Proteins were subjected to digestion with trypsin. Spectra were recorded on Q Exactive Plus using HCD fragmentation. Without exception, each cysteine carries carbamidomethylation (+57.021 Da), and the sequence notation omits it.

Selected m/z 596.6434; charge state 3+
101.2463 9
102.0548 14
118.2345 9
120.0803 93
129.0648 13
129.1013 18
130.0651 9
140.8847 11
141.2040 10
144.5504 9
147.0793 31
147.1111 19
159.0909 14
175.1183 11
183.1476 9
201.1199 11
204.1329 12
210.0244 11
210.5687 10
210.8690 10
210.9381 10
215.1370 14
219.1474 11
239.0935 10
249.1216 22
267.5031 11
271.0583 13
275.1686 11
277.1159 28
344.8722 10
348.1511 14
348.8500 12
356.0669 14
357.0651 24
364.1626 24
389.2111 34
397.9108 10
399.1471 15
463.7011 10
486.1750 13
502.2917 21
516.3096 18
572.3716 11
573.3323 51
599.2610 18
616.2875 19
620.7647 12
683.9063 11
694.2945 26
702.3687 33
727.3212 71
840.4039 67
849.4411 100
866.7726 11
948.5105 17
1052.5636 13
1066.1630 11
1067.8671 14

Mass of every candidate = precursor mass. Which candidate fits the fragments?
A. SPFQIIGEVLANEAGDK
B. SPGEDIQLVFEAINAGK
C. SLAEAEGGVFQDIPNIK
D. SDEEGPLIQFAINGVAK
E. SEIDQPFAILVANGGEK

B, SPGEDIQLVFEAINAGK. Count of matched b and y ions: 1 for A, 13 for B, 2 for C, 1 for D and 1 for E.

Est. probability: 99%
Peak labels: 102.0548 -> immonium E, 120.0803 -> immonium F, 129.0648 -> int AG, 129.1013 -> y1-H2O+, 147.1111 -> y1+, 204.1329 -> y2+, 249.1216 -> int FE-CO, 275.1686 -> y3+, 277.1159 -> int FE, 348.1511 -> int FEA, 389.2111 -> y4+, 399.1471 -> int PGED, 486.1750 -> b5+, 502.2917 -> y5+, 573.3323 -> y6+, 599.2610 -> b6+, 702.3687 -> y7+, 727.3212 -> b7+, 840.4039 -> b8+, 849.4411 -> y8+, 948.5105 -> y9+